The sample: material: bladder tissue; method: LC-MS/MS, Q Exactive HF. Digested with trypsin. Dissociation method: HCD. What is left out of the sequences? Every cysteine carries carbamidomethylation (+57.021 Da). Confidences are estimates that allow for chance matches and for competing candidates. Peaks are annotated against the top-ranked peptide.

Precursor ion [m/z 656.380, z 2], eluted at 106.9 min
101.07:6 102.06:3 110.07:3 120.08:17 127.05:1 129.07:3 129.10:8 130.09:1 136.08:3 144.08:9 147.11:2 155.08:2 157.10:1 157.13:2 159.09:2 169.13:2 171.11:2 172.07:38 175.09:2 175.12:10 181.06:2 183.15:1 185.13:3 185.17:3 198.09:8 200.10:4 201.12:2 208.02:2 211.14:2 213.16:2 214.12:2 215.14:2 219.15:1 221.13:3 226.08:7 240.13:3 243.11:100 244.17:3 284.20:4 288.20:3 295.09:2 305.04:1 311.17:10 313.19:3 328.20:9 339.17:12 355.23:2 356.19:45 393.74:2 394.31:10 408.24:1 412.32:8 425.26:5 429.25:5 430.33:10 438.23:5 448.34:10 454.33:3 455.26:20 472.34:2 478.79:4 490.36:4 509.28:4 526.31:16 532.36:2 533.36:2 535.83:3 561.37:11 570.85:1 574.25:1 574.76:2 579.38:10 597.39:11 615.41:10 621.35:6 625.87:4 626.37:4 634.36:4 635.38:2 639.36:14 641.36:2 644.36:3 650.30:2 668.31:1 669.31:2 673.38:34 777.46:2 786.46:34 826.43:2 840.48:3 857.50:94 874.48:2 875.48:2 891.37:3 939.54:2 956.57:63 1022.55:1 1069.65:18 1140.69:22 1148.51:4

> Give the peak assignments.
175.12 = y1, 288.20 = y2, 425.26 = y3, 673.38 = y5, 393.74 = y6++, 857.50 = y7, 429.25 = y7++, 956.57 = y8, 478.79 = y8++, 1069.65 = y9, 1140.69 = y10, 570.85 = y10++, 172.07 = b1, 243.11 = b2, 356.19 = b3, 455.26 = b4, 408.24 = y3-NH3, 840.48 = y7-NH3, 939.54 = y8-NH3, 226.08 = b2-NH3, 339.17 = b3-NH3, 438.23 = b4-NH3, 509.28 = b5-NH3, 144.08 = a1, 328.20 = a3, 157.13 = internal AL-CO, 171.11 = internal VA, 185.13 = internal AL, 185.17 = internal LV-CO, 213.16 = internal LV, 284.20 = internal ALV, 355.23 = internal ALVA, 101.07 = immonium Q, 110.07 = immonium H, 120.08 = immonium F

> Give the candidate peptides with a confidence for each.
[+43.0058]-QALVAIFTHLR
Assignment confidence: near certain, 99%

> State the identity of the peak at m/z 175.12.
m/z 175.12 is y1: the last residue (R), charge 1+.

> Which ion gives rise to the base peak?
At m/z 243.11 the ion is b2, which denotes the first 2 residues (QA), charge 1+.

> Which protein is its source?
Cytoplasmic dynein 1 heavy chain 1 (DYNC1H1, Q14204), residues 355 to 365.